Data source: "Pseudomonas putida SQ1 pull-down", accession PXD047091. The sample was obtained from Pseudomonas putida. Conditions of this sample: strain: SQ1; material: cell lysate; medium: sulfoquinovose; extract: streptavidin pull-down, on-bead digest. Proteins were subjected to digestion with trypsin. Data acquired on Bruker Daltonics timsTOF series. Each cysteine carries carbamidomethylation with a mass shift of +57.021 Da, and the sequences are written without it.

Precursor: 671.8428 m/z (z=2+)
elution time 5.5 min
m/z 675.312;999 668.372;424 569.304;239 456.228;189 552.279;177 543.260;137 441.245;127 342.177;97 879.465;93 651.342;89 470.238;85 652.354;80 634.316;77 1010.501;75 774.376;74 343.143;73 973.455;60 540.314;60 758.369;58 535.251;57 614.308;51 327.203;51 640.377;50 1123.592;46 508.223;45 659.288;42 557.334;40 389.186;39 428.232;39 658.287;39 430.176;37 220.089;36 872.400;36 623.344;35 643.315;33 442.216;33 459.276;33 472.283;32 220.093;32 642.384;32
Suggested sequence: VQVNQVPGGMISN 0.99
Modified residues: none; Molecular formula: C56H95N17O19S; Precursor error: -0.0 ppm; Intensity explained: 77%; Bonds covered: 7 of 12; Cleavage: one end was not made by the enzyme
Labelled peaks:
y2 220.093
b3 327.203
int QVN 342.177
int PGGM 343.143
int GMIS 389.186
b4 441.245
int PGGMI 456.228
int QVNQ 470.238
int PGGMIS 543.260
b5-NH3 552.279
b5 569.304
a6 640.377
b6-NH3 651.342
y7-NH3 658.287
b6 668.372
y7 675.312
y8 774.376
b9 879.465
b10 1010.501
b11 1123.592